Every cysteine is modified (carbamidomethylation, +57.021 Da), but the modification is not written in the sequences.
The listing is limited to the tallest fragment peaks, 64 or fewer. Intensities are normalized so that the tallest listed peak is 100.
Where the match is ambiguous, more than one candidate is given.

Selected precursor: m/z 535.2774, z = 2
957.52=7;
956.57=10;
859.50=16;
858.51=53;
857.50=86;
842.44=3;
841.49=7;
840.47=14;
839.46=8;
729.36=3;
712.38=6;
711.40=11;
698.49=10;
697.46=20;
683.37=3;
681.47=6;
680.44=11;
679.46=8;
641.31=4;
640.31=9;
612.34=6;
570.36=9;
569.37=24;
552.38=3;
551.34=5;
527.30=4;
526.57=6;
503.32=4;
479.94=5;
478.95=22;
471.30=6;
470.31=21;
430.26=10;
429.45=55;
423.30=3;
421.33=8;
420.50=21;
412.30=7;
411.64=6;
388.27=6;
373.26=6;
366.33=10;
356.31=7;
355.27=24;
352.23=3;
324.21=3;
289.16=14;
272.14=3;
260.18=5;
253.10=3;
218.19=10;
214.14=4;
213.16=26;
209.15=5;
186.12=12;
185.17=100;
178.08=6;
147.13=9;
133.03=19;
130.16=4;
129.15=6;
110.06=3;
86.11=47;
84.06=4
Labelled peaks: 110.06 = imm. H, 129.15 = y1-H2O, 147.13 = y1, 185.17 = a2, 213.16 = b2, 218.19 = y2, 355.27 = y3 or b3-H2O, 373.26 = b3, 420.50 = y7-H2O 2+, 429.45 = y7 2+, 470.31 = y4, 471.30 = y4 iso1, 478.95 = y8 2+, 551.34 = y5-H2O, 569.37 = y5, 570.36 = y5 iso1, 679.46 = y6-H2O, 680.44 = y6-NH3, 681.47 = y6-NH3 iso1, 697.46 = y6, 698.49 = y6 iso1, 839.46 = y7-H2O, 840.47 = y7-NH3, 841.49 = y7-NH3 iso1, 857.50 = y7, 858.51 = y7 iso1, 956.57 = y8, 957.52 = y8 iso1
Assignment: LVCQVDHAK (very high, 99%)
Elemental formula: C45H76N14O14S | Calculated monoisotopic mass: 1068.5386 Da | Mass error: +1.5 ppm | Protein match: Microtubule associated protein SPM2 (SPM2, S8GR18) | Protein's organism: Toxoplasma gondii

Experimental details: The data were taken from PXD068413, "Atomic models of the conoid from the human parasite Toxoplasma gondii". Biological source: Toxoplasma gondii. For digestion, trypsin was used. Run on Orbitrap Eclipse. Expect fragment mass errors of up to 0.5 m/z.